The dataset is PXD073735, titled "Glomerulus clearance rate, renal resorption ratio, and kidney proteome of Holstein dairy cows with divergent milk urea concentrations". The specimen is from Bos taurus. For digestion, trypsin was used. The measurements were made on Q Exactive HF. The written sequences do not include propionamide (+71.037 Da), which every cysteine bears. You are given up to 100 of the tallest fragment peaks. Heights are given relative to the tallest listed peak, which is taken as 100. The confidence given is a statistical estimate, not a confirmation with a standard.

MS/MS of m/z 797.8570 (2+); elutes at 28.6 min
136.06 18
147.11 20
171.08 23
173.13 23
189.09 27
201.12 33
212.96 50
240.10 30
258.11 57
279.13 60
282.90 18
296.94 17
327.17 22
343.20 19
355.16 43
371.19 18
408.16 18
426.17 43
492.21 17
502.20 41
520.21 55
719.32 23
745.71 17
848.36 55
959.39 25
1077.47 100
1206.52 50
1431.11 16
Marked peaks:
- 147.11: y1
- 171.08: b2-H2O
- 173.13: internal-SL-CO
- 189.09: b2
- 201.12: internal-SL
- 258.11: b3-H2O
- 371.19: b4-H2O
- 719.32: y6
- 848.36: y7
- 959.39: y8-NH3
- 1077.47: y9
- 1206.52: y10
Hits: {"STSLETQEDDDNIK": 0.90}
Chemical formula: C63H103N17O31
Calculated mass: 1593.7006 Da
Precursor mass error: -0.7 ppm
Protein: Elongator complex protein 2 (ELP2, E1BEP7)
Residues: 242-255
Measured neutral mass: 1593.699 Da
Stretches of unproven order: S1-T2, S3-L4, T6-Q7, D9-I13